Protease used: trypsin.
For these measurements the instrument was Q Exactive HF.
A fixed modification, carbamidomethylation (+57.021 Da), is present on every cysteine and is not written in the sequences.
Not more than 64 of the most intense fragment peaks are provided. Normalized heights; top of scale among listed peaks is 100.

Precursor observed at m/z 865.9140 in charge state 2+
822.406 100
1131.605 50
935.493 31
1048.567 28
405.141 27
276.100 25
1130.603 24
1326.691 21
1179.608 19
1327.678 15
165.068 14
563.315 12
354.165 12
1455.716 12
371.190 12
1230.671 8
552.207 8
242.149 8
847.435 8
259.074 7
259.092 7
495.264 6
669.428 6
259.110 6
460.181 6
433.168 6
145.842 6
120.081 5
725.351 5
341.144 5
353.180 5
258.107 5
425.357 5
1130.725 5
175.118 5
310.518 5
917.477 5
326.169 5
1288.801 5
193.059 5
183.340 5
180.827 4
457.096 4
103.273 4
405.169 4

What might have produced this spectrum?
M[Oxidation]QEFMLLPTGASSFR, almost certain

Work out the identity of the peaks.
{"Imm-F": 120.081, "y1": 175.118, "int(QE)": 258.107, "b2-NH3": 259.074, "b2": 276.100, "b3-CH4SO": 341.144, "b3": 405.141, "b4": 552.207, "y7": 725.351, "y8": 822.406, "y9-H2O": 917.477, "y9": 935.493, "y10": 1048.567, "y11": 1179.608, "y12": 1326.691, "y13": 1455.716}

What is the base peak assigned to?
m/z: 822.406 | Ion: y8 | Description: the last 8 residues (PTGASSFR), charge 1+

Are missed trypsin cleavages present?
None were missed.

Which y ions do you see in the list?
y1, y7, y8, y9, y10, y11, y12 and y13.

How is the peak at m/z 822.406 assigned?
The peak at m/z 822.406 is assigned to y8, which represents the last 8 residues (PTGASSFR), charge 1+.